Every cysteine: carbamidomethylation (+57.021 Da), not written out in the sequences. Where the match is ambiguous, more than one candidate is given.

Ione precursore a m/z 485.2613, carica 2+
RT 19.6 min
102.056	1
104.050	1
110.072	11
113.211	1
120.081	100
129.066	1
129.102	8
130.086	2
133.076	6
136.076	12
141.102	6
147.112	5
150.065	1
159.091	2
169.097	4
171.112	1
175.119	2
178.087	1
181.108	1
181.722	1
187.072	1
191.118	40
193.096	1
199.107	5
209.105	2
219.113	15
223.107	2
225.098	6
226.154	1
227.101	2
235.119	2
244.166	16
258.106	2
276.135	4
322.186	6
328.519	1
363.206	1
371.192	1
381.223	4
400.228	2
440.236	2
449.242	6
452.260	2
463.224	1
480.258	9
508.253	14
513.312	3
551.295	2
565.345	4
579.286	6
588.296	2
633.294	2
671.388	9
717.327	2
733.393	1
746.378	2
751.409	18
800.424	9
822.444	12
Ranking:
1) FAGELAHPK (confidence 99%)
Modified residues: none; Elemental formula: C45H68N12O12; Calculated monoisotopic mass: 968.5080 Da; Explained intensity: 67%; Cleavages seen: 8 of 8; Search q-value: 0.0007; Neutral mass: 968.508 Da
Annotation:
102.056	1 Imm-E
104.050	1 none
110.072	11 Imm-H
113.211	1 none
120.081	100 Imm-F
129.066	1 internal-AG
129.102	8 y1-H2O+
130.086	2 y1-NH3+
133.076	6 none
136.076	12 none
141.102	6 none
147.112	5 y1+
150.065	1 none
159.091	2 none
169.097	4 none
171.112	1 none
175.119	2 none
178.087	1 none
181.108	1 internal-AH-CO
181.722	1 none
187.072	1 internal-GE
191.118	40 a2+
193.096	1 none
199.107	5 none
209.105	2 internal-AH
219.113	15 b2+
223.107	2 none
225.098	6 none
226.154	1 y2-H2O+
227.101	2 none
235.119	2 internal-HP
244.166	16 y2+
258.106	2 internal-AGE
276.135	4 b3+
322.186	6 internal-LAH
328.519	1 none
363.206	1 none
371.192	1 internal-AGEL
381.223	4 y3+
400.228	2 none
440.236	2 none
449.242	6 none
452.260	2 y4+
463.224	1 none
480.258	9 none
508.253	14 none
513.312	3 none
551.295	2 none
565.345	4 y5+
579.286	6 none
588.296	2 none
633.294	2 none
671.388	9 none
717.327	2 none
733.393	1 y7-H2O+
746.378	2 none
751.409	18 y7+
800.424	9 none
822.444	12 y8+

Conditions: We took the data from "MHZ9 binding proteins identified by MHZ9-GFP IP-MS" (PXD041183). Sample from Oryza sativa. The protein sample was treated with trypsin for digestion. Mass spectrometer: Q Exactive.